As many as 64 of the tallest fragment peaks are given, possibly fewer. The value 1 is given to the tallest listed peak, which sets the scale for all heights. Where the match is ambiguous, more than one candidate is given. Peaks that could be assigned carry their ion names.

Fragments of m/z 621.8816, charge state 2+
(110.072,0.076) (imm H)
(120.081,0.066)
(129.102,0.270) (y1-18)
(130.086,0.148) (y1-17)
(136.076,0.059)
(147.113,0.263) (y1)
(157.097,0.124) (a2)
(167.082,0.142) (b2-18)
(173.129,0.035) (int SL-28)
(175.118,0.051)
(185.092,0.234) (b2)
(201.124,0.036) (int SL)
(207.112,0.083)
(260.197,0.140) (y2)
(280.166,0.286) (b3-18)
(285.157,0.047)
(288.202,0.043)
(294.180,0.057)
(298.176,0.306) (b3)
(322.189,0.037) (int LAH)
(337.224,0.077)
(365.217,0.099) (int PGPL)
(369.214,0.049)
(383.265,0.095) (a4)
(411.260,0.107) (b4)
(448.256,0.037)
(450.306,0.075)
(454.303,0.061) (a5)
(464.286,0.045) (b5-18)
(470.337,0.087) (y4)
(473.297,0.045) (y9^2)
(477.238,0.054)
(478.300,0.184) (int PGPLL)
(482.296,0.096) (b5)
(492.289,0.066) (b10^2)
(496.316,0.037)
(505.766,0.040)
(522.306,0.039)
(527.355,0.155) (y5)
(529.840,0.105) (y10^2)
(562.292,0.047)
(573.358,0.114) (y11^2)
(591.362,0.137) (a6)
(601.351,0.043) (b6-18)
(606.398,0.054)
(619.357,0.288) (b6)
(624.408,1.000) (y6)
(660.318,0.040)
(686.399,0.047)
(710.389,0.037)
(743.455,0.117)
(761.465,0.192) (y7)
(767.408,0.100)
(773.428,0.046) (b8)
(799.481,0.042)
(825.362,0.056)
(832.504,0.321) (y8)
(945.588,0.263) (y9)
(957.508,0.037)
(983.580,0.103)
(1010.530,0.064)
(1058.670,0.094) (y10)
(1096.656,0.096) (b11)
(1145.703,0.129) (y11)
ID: PSLLAHPGPLLK
Confidence in the match: confident
Modifications: none
Chemical formula: C59H99N15O14
Monoisotopic mass: 1241.7496 Da
Error: -0.8 ppm
Cleavages seen: 10 of 11
From protein: Killer cell immunoglobulin-like receptor 3DL2 (KIR3DL2, P43630)
Residues: 124-135
Protein's organism: Homo sapiens
Measured neutral mass: 1241.749 Da
Residues whose order the peaks leave open: P9-L10

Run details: The analysed material came from Homo sapiens. Cleaved with trypsin. Fragment ions were generated by HCD.